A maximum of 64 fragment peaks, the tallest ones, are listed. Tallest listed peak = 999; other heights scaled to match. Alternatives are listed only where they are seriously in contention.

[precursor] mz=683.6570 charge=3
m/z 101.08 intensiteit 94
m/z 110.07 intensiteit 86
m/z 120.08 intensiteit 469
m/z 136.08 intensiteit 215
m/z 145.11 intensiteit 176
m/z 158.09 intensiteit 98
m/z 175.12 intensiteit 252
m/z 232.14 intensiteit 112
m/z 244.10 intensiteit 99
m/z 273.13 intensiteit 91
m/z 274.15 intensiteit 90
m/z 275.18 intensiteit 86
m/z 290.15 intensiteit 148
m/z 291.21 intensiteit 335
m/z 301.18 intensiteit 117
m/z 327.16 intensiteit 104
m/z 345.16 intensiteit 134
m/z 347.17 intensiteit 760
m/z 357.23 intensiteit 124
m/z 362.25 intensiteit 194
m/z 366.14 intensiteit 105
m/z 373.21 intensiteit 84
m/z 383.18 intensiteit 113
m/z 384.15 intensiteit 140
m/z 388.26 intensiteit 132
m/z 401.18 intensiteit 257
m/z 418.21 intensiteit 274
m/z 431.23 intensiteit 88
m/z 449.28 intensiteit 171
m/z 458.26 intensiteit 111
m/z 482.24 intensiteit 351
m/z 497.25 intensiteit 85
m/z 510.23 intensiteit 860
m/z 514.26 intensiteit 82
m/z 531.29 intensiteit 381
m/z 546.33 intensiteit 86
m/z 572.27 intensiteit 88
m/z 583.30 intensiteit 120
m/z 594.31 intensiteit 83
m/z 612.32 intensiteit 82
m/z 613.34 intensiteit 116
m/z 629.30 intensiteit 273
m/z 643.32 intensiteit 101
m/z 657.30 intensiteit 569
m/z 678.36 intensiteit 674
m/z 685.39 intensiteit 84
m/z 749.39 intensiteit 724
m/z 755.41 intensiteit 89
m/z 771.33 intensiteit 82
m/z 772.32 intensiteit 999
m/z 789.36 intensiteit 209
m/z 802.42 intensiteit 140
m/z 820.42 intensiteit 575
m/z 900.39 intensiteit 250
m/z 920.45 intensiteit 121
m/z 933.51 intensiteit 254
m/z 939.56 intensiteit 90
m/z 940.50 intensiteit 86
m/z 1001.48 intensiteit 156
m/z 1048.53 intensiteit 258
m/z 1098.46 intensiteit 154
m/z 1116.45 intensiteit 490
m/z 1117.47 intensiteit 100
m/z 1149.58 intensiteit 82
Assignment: [+144.1021]-SDYFDQTDLAAFIQDR
How sure: high, 99%
PTMs: an iTRAQ 4-plex tag on the N-terminus
Formula: C88[13C]3H133N22[15N]O31
Monoisotopic mass: 2047.9609 Da
Precursor error: -5.7 ppm
Cleavages seen: 15 of 15
Precursor neutral mass: 2047.949 Da
Annotated peaks: 120.08 -> immonium F | 136.08 -> immonium Y | 145.11 -> cleaved tag | 158.09 -> y1-NH3 | 175.12 -> y1 | 232.14 -> b1 | 290.15 -> y2 | 347.17 -> b2 | 401.18 -> y3-NH3 | 418.21 -> y3 | 458.26 -> y8-H2O²⁺ | 482.24 -> a3 | 510.23 -> b3 | 514.26 -> y4-NH3 | 531.29 -> y4 | 629.30 -> a4 | 657.30 -> b4 | 678.36 -> y5 | 749.39 -> y6 | 772.32 -> b5 | 802.42 -> y7-H2O | 820.42 -> y7 | 900.39 -> b6 | 933.51 -> y8 | 1048.53 -> y9 | 1098.46 -> b8-H2O | 1116.45 -> b8 | 1149.58 -> y10

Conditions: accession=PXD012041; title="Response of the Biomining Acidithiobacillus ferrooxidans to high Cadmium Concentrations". Species sampled: Acidithiobacillus ferrooxidans ATCC 53993. Conditions of this sample: strain: ATCC 53993; material: cells; itraq mix: control (114), adapted to 100 mM CdSO4 (115), 60 min shock in 75 mM CdSO4 (116). Proteolysis was carried out with trypsin. Tandem mass spectra were obtained on TripleTOF 5600.